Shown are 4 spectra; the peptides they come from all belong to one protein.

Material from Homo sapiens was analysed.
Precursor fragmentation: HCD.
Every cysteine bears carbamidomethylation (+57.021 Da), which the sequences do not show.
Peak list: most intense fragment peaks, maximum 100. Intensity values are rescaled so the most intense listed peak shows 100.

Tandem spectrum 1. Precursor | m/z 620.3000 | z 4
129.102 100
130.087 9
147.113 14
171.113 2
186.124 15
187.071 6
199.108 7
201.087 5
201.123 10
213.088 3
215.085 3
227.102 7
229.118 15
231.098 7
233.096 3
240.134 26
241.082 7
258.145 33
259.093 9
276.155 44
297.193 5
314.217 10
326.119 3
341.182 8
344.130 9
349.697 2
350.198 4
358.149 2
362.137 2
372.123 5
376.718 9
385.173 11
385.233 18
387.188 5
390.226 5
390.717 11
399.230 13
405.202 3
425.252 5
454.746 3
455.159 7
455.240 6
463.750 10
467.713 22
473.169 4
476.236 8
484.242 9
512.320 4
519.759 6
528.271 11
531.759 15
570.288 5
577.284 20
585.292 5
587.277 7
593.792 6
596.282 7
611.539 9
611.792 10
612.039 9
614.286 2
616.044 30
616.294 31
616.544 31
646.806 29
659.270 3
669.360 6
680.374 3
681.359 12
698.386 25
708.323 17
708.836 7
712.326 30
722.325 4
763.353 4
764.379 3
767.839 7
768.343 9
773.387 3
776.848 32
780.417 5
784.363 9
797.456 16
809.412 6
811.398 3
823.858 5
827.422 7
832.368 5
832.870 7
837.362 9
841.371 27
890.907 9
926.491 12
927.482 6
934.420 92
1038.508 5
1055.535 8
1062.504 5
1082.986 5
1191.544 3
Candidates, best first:
  KGKPTGEVEEMTEKPEMTAEEK	99%
Labelled peaks:
y1-H2O+ 129.102
y1-NH3+ 130.087
y1+ 147.113
int(PT-CO) 171.113
b2+ 186.124
int(GE) 187.071
int(PT) 199.108
int(AE) 201.087
int(EV-CO) 201.123
int(TE-H2O) 213.088
int(MT-H2O) 215.085
int(PE) 227.102
int(EV) 229.118
int(TE) 231.098
int(MT) 233.096
int(EE-H2O) 241.082
y2-H2O+ 258.145
int(EE) 259.093
y2+ 276.155
b3-NH3+ 297.193
b3+ 314.217
b7-NH3++ 341.182
int(EMT-H2O) 344.130
b7++ 349.697
int(EMT) 362.137
int(PTGE) 385.173
y3-H2O+ 387.188
b8-H2O++ 390.226
b8-NH3++ 390.717
b8++ 399.230
y3+ 405.202
b9-H2O++ 454.746
b9-NH3++ 455.240
b9++ 463.750
y8++ 467.713
y4+ 476.236
int(EKPE) 484.242
b5+ 512.320
b10-NH3++ 519.759
b10++ 528.271
y9++ 531.759
y5+ 577.284
y10-H2O++ 587.277
b11++ 593.792
y10++ 596.282
prec-NH3++++ 616.044
prec-NH3++++ isotope 616.294
prec-NH3++++ 2nd isotope 616.544
y11++ 646.806
int(PEMTAE) 659.270
b7-H2O+ 680.374
b7-NH3+ 681.359
b7+ 698.386
y6+ 708.323
b13++ 708.836
y12++ 712.326
y19+++ 722.325
b14-NH3++ 764.379
y13-H2O++ 767.839
y13-H2O++ isotope 768.343
y13++ 776.848
b8-NH3+ 780.417
b8+ 797.456
y14-H2O++ 832.368
y14-H2O++ isotope 832.870
y7+ 837.362
y14++ 841.371
y15++ 890.907
b9+ 926.491
y8+ 934.420
b10-NH3+ 1038.508
b10+ 1055.535
y9+ 1062.504
y19++ 1082.986
y10+ 1191.544

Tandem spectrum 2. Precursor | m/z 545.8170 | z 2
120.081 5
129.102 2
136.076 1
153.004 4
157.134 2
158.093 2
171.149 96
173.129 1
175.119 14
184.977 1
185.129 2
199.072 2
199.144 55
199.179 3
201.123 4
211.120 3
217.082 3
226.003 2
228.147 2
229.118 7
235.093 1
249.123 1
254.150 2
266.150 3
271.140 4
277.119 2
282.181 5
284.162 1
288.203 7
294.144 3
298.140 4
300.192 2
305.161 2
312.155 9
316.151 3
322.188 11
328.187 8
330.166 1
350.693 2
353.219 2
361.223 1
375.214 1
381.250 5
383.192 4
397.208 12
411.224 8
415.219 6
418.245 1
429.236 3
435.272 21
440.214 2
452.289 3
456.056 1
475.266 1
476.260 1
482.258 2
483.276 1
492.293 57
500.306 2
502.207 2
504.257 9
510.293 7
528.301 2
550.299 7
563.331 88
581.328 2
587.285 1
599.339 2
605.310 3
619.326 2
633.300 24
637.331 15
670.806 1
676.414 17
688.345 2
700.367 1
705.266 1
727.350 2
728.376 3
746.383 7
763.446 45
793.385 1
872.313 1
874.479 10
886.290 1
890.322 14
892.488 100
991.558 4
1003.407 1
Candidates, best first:
  VVESIAGFLR	99%
Labelled peaks:
imm(F) 120.081
int(IA-CO) 157.134
y1-NH3+ 158.093
a2+ 171.149
int(SI-CO) 173.129
y1+ 175.119
int(IA) 185.129
int(ES-H2O) 199.072
b2+ 199.144
int(SI) 201.123
int(ES) 217.082
int(VE) 229.118
y2+ 288.203
int(VES-H2O) 298.140
a3+ 300.192
int(ESI-H2O) 312.155
int(VES) 316.151
b3+ 328.187
int(ESI) 330.166
b4-H2O+ 397.208
b4+ 415.219
y3-NH3+ 418.245
int(VESI) 429.236
y3+ 435.272
y4-NH3+ 475.266
y4+ 492.293
a5+ 500.306
b5-H2O+ 510.293
b5+ 528.301
y5+ 563.331
b6-H2O+ 581.328
b6+ 599.339
y6+ 676.414
y7+ 763.446
y8-H2O+ 874.479
y8+ 892.488
y9+ 991.558

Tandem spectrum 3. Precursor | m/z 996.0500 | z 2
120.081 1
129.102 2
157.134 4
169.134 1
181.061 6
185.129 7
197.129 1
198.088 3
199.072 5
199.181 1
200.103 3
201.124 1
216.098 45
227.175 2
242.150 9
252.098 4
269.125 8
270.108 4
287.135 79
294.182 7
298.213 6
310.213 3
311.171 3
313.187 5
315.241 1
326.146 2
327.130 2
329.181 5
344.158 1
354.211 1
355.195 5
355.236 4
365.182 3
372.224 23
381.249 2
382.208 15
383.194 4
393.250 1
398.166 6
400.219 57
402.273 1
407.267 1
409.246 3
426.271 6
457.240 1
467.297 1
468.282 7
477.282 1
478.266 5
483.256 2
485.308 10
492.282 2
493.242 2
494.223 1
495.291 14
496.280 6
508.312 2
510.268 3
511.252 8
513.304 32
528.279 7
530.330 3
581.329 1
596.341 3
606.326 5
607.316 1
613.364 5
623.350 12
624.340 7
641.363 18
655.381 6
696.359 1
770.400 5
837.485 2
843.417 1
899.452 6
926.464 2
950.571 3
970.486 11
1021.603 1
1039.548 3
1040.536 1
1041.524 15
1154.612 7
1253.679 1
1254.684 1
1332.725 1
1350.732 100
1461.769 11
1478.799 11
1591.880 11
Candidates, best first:
  SQAILQPVLAAEDFTIFK	99%
Labelled peaks:
imm(F) 120.081
y1-H2O+ 129.102
int(AI-CO) 157.134
int(PV-CO) 169.134
int(AI) 185.129
int(PV) 197.129
b2-H2O+ 198.088
b2-NH3+ 199.072
int(IL-CO) 199.181
int(QA) 200.103
b2+ 216.098
int(IL) 227.175
int(LQ) 242.150
b3-H2O+ 269.125
b3-NH3+ 270.108
b3+ 287.135
y2+ 294.182
int(AIL) 298.213
int(PVL) 310.213
int(QAI) 313.187
int(ILQ) 355.236
a4+ 372.224
int(PVLA) 381.249
b4-H2O+ 382.208
b4-NH3+ 383.194
b4+ 400.219
y3+ 407.267
int(QAIL) 426.271
a5+ 485.308
b5-H2O+ 495.291
b5-NH3+ 496.280
y4+ 508.312
b5+ 513.304
int(PVLAAE) 581.329
a6+ 613.364
b6-H2O+ 623.350
b6-NH3+ 624.340
b6+ 641.363
y5+ 655.381
b8+ 837.485
y7+ 899.452
b9+ 950.571
y8+ 970.486
b10+ 1021.603
y9+ 1041.524
y10+ 1154.612
y11+ 1253.679
y11+ isotope 1254.684
y12-H2O+ 1332.725
y12+ 1350.732
y13-NH3+ 1461.769
y13+ 1478.799
y14+ 1591.880

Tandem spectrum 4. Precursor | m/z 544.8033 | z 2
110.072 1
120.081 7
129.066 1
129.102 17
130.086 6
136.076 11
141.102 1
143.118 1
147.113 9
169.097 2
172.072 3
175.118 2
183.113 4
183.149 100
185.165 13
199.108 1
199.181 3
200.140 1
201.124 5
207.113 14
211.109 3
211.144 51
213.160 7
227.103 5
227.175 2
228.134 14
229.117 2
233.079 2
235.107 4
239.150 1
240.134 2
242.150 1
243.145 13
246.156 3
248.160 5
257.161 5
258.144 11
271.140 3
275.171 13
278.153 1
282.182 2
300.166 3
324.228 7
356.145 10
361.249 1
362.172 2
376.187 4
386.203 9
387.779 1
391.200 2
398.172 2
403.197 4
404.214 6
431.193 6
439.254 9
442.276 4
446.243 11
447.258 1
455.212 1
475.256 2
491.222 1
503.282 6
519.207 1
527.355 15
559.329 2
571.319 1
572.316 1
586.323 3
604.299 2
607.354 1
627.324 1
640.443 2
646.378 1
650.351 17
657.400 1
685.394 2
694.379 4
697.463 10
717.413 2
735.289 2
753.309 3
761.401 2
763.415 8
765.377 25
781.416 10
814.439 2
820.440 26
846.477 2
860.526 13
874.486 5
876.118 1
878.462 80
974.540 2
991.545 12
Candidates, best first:
  PILDFVEQK	99%
Labelled peaks:
imm(F) 120.081
y1-H2O+ 129.102
y1-NH3+ 130.086
y1+ 147.113
a2+ 183.149
int(IL-CO) 199.181
int(LD-CO) 201.124
b2+ 211.144
int(IL) 227.175
int(LD) 229.117
y2-H2O+ 257.161
y2-NH3+ 258.144
y2+ 275.171
b3+ 324.228
int(DFV) 362.172
int(LDF) 376.187
y3-H2O+ 386.203
y3+ 404.214
b4+ 439.254
int(LDFV) 475.256
y4+ 503.282
b5+ 586.323
y5+ 650.351
a6+ 657.400
b6+ 685.394
y6+ 765.377
b7+ 814.439
y7+ 878.462
y8+ 991.545

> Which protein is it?
Cilia- and flagella-associated protein 36 (CFAP36, Q96G28).

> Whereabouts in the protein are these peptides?
VVESIAGFLR (12-21), PILDFVEQK (28-36), SQAILQPVLAAEDFTIFK (93-110), KGKPTGEVEEMTEKPEMTAEEK (301-322).

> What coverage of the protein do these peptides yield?
The peptides cover 59 of the 342 residues, i.e. 17%.